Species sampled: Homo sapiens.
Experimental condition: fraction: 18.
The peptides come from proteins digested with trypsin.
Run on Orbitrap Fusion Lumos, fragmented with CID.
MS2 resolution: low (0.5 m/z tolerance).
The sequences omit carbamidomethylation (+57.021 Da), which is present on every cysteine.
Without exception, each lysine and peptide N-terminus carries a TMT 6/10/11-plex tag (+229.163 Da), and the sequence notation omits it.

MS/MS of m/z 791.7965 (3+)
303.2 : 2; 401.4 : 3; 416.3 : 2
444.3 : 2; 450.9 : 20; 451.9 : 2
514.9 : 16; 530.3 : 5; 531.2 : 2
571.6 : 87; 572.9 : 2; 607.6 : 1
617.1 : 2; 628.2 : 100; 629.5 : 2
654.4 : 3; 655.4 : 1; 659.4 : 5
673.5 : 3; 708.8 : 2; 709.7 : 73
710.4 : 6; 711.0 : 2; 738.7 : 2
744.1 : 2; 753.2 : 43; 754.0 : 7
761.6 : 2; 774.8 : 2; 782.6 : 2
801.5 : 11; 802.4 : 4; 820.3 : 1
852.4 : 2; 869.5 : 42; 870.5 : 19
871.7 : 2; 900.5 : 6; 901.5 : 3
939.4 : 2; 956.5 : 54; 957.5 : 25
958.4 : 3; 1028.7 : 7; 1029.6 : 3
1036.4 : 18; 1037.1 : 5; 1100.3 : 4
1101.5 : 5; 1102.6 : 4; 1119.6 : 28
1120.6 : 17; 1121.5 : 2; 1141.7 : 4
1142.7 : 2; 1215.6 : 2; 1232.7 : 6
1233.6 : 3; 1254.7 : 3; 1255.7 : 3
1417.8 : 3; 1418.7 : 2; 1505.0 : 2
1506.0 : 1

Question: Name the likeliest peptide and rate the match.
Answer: TIPLFVQLLYSPIENIQR (confidence 99%)

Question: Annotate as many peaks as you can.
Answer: 444.3 -> b2 | 450.9 -> b6++ | 514.9 -> b7++ | 530.3 -> y4 | 531.2 -> y4 isotope | 571.6 -> b8++ | 628.2 -> b9++ | 654.4 -> b4 | 655.4 -> b4 isotope | 659.4 -> y5 | 673.5 -> y11++ | 709.7 -> b10++ | 753.2 -> b11++ | 801.5 -> b5 | 802.4 -> b5 isotope | 869.5 -> y7 | 870.5 -> y7 isotope | 900.5 -> b6 | 901.5 -> b6 isotope | 939.4 -> y8-NH3 | 956.5 -> y8 | 957.5 -> y8 isotope | 1028.7 -> b7 | 1029.6 -> b7 isotope | 1036.4 -> b16++ | 1100.3 -> b17++ | 1119.6 -> y9 | 1120.6 -> y9 isotope | 1141.7 -> b8 | 1142.7 -> b8 isotope | 1232.7 -> y10 | 1233.6 -> y10 isotope | 1254.7 -> b9 | 1255.7 -> b9 isotope | 1417.8 -> b10 | 1418.7 -> b10 isotope | 1505.0 -> b11 | 1506.0 -> b11 isotope

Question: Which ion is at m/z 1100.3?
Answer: Assignment for m/z 1100.3: b17++, i.e. the first 17 residues (TIPLFVQLLYSPIENIQ), charge 2+.

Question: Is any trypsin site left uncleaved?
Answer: The peptide contains none.